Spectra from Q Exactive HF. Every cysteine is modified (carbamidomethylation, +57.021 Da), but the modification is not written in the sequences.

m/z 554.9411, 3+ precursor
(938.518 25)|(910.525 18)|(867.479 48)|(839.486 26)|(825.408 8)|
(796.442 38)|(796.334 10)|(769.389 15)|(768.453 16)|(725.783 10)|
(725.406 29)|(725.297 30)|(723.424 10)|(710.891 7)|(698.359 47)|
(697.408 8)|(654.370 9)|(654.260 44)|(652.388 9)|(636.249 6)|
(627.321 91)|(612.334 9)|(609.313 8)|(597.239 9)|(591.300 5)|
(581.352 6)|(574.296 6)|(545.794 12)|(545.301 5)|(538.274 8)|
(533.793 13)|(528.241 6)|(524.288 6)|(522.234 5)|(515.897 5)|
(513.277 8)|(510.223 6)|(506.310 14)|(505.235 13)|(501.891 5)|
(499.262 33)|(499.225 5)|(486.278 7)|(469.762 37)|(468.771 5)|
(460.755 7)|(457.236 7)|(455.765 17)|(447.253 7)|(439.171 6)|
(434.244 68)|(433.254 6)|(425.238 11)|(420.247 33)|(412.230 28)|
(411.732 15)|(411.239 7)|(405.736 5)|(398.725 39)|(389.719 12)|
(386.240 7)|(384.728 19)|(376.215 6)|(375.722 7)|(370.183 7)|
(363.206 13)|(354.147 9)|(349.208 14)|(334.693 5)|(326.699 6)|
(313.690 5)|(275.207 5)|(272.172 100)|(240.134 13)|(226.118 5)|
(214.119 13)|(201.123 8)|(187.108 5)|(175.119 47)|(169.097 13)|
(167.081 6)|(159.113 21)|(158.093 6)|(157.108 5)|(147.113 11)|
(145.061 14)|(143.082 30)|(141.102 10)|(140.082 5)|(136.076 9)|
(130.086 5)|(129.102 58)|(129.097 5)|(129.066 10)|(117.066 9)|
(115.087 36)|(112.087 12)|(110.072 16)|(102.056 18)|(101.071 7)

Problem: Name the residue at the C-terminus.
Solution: Arginine, R.

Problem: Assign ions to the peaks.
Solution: y1 +R 175.119 | y2 +P 272.172 | y3 +S[+79.9663] 439.171 | y5 +SA 597.239 | y6 +G 654.260 | y7 +A 725.297 | y8 +A 796.334 | b2 +GS 145.061 | b5 +GKR 486.278 | b7 +PA 654.370 | b8 +A 725.406 | b8 2+ 363.206 | b9 +A 796.442 | b9 2+ 398.725 | b10 +A 867.479 | b10 2+ 434.244 | b11 +A 938.518 | b11 2+ 469.762 | b13 2+ +AG 533.793 | y1-H2O 157.108 | y1-NH3 158.093 | y4-H3PO4 412.230 | y5-H3PO4 499.262 | y6-H2O 636.249 | y7-H3PO4 627.321 | y7-H2O 2+ 354.147 | y8-H3PO4 698.359 | y9-H3PO4 769.389 | y16-H3PO4 2+ 710.891 | b9-H2O 2+ 389.719 | b10-H2O 2+ 425.238 | b11-H2O 2+ 460.755 | a2 117.066 | a8 697.408 | a9 768.453 | a10 839.486 | a11 910.525 | internal-AG-CO 101.071 | internal-AA-CO 115.087 | internal-AG 129.066 | internal-PA-CO 141.102 | internal-AA 143.082 | internal-PA 169.097 | internal-AAA 214.119 | internal-PAA 240.134 | immonium R-NH3 112.087

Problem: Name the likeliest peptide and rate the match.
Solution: GSGKRPAAAAAAGSAS[+79.9663]PR
How sure: very high, 99%